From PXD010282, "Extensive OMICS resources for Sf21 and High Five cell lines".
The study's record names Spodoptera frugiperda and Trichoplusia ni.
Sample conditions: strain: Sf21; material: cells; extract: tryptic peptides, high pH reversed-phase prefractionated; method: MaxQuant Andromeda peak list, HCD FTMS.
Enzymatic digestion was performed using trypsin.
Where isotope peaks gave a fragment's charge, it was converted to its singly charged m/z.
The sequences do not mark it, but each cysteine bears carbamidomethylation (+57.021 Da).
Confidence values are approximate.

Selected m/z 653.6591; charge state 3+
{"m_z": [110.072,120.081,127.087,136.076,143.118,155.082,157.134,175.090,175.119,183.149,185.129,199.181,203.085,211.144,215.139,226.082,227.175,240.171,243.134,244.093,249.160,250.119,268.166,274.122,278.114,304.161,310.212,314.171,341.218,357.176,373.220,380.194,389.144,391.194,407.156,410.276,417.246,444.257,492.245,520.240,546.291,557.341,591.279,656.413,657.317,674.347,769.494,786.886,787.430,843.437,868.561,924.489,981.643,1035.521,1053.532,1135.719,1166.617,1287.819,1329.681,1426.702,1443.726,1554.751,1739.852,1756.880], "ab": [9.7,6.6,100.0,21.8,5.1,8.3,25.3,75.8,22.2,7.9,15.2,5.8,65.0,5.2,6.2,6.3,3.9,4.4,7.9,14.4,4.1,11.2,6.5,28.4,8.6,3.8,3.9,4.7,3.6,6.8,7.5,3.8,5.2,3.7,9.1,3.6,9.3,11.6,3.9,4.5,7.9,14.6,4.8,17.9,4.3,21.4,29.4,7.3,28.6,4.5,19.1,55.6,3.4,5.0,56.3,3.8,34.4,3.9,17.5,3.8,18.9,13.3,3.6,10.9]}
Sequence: AMALENYIEHLQELER (prob. 99%)
Theoretical neutral mass: 1957.9568 Da; Error: -0.7 ppm; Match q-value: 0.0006; Order taken from the database: A1-M2
Labelled peaks: 110.072 (immonium H), 136.076 (immonium Y), 157.134 (internal AL-CO), 175.090 (a2), 175.119 (y1), 185.129 (internal AL), 203.085 (b2), 215.139 (internal LE-CO), 226.082 (internal EN-H2O), 243.134 (internal LE), 244.093 (internal EN), 250.119 (internal NY-CO), 274.122 (b3), 278.114 (internal NY), 304.161 (y2), 314.171 (internal ALE), 357.176 (internal LEN), 380.194 (internal IEH), 389.144 (internal ENY-H2O), 407.156 (internal ENY), 417.246 (y3), 520.240 (internal LENY), 546.291 (y4), 657.317 (y5-NH3), 674.347 (y5), 786.886 (y12^2), 787.430 (y6), 843.437 (y13^2), 924.489 (y7), 1035.521 (y8-H2O), 1053.532 (y8), 1166.617 (y9), 1329.681 (y10), 1426.702 (y11-NH3), 1443.726 (y11), 1554.751 (y12-H2O), 1739.852 (y14-NH3), 1756.880 (y14)